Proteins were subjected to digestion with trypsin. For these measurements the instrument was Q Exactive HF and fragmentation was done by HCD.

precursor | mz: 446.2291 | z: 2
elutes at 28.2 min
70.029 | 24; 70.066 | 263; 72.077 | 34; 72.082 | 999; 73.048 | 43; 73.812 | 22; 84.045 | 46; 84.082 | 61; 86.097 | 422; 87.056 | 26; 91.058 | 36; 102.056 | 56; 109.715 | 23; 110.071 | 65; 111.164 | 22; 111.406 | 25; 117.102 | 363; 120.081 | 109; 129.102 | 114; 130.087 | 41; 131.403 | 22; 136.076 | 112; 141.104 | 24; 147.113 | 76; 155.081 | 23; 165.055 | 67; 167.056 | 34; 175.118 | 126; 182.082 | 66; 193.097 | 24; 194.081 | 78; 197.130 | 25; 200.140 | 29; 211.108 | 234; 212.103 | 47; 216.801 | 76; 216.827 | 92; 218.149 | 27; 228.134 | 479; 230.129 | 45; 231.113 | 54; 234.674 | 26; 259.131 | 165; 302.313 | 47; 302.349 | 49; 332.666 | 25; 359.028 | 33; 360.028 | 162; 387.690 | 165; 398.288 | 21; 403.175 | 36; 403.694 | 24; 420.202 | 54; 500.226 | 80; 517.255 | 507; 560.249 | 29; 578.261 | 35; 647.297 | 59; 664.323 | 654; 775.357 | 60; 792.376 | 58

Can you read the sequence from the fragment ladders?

The precursor sits at m/z 446.2291 with charge 2+, so the neutral mass is 890.444 Da.

y ladder as read from the C-terminus, with water plus a proton (19.018) as the base:
y1 175.118: +156.100 = R
y3 420.202: +245.084 = a gap that fits M + N (order open)
y4 517.255: +97.053 = P
y5 664.323: +147.068 = F
y6 792.376: +128.053 = Q
Step from the last y ion to MH+: 99.07 = V

Reading, N- to C-terminus: VQFP[gap 245.084]R (unresolved stretches are given as masses).

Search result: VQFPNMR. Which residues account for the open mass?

NM accounts for the 245.084 gap (calc. 245.083).
The peptide's calculated mass is 890.443 Da.

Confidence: 99%
What each peak is: imm V at 72.082, y5+ at 664.323, y4+ at 517.255, b2+ at 228.134, imm P at 70.066, b2-NH3+ at 211.108, y4++ at 259.131, y1+ at 175.118, imm F at 120.081, y4-NH3+ at 500.226, y6-NH3+ at 775.357, y5-NH3+ at 647.297, y6+ at 792.376, y3+ at 420.202, PN internal at 212.103, imm Q-NH3 at 84.045, y3-NH3+ at 403.175, a2+ at 200.140, imm N at 87.056, y5++ at 332.666